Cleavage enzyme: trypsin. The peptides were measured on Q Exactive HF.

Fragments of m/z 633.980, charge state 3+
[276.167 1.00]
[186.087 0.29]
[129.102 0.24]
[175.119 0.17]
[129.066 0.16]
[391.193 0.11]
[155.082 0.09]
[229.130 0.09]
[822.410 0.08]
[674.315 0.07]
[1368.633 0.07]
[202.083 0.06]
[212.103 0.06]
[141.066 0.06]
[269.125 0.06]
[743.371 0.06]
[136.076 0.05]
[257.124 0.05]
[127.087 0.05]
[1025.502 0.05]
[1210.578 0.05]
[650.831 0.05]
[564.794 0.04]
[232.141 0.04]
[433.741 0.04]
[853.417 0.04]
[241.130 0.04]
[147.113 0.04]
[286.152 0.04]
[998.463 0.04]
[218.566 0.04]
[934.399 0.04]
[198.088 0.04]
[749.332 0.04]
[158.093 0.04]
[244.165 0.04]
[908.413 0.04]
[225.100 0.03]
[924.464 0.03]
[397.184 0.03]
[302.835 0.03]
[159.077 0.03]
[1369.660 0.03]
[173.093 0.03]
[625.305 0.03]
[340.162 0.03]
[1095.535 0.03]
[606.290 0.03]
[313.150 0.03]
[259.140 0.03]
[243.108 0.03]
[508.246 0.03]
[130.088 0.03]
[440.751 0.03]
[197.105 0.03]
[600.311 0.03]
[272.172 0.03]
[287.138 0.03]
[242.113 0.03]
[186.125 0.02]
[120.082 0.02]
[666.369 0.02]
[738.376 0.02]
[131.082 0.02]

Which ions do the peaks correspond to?
175.12 (y1 +R) | 276.17 (y2 +T) | 391.19 (y3 +D) | 674.32 (y6 +PAD) | 508.25 (y10^2) | 564.79 (y11^2 +L) | 600.31 (y12^2 +A) | 650.83 (y13^2 +T) | 743.37 (y15^2 +GQ) | 822.41 (y17^2 +GT) | 129.07 (b2 +GA) | 186.09 (b3 +G) | 257.12 (b4 +A) | 259.14 (y2-17) | 998.46 (y10-17) | 397.18 (b6-18) | 924.46 (b12-18) | 158.09 (a3) | 229.13 (a4) | 131.08 (int GT-28) | 141.07 (int GT-18) | 155.08 (int TA-18) | 159.08 (int GT) | 173.09 (int TA)

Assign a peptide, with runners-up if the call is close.
GAGAGTGQTALGAGRPADDTR
Confidence in the match: 99%

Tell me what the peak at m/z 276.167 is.
What appears at m/z 276.167 is y2, namely the last 2 residues (TR), charge 1+.